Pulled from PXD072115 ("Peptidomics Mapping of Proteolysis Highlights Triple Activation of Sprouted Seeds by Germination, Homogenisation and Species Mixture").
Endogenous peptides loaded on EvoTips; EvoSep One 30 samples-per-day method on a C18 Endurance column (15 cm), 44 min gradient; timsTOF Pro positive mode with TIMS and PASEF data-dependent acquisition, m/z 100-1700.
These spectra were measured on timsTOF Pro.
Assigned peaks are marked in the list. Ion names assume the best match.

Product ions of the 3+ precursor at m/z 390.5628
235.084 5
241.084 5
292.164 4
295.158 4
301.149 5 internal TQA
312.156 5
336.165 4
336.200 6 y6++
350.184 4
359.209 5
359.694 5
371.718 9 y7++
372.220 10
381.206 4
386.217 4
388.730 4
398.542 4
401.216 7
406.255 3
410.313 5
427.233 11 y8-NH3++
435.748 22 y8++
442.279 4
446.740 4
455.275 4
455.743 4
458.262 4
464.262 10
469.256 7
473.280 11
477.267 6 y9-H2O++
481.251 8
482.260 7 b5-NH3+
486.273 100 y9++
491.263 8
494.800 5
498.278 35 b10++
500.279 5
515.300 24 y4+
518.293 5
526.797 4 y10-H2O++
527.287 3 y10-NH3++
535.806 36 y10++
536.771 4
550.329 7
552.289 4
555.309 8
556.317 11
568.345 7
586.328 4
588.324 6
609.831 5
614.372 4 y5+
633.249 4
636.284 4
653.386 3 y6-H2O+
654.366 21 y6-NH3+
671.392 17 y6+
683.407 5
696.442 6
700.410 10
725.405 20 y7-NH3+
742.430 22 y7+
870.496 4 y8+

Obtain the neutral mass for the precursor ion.
1168.667 Da; that is (m/z − 1.00728) times 3.

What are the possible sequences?
VVTQAGVPRSR (confidence 99%)